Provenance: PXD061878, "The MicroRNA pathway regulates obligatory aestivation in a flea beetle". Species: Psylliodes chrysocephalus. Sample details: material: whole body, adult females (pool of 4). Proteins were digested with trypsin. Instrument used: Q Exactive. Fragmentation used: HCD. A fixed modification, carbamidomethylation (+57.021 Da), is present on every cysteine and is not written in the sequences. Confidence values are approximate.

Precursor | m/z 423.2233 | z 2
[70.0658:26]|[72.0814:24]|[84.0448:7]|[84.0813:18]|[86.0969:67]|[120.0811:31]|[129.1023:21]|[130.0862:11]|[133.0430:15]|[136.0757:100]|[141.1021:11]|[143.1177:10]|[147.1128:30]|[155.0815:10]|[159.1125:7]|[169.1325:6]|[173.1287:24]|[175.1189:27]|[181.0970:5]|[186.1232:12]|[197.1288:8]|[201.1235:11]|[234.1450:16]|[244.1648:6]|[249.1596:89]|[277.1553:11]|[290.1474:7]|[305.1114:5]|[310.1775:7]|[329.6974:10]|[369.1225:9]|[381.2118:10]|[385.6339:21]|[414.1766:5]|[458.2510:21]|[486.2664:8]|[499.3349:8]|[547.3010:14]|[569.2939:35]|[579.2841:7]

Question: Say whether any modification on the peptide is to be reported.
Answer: None.

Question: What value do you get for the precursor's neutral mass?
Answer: The neutral mass is 844.432 Da, from (m/z − 1.00728) × 2.

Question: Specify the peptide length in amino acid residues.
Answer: It has 7 residues.

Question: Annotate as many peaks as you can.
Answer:
- 136.0757: Y immonium
- 249.1596: a2
- 86.0969: L/I immonium
- 569.2939: y5
- 120.0811: F immonium
- 147.1128: y1
- 173.1287: internal IS-CO
- 129.1023: y1-H2O
- 84.0813: K-NH3 immonium
- 234.1450: y2
- 130.0862: y1-NH3
- 277.1553: b2
- 201.1235: internal IS
- 381.2118: y3

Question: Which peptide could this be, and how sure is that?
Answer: YISTFSK (0.95)

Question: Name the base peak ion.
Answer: m/z 136.0757 is identified as Y immonium, representing the immonium ion of tyrosine.

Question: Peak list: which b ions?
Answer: b2.

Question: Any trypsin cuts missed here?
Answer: None were missed.

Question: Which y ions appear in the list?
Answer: y1, y2, y3 and y5.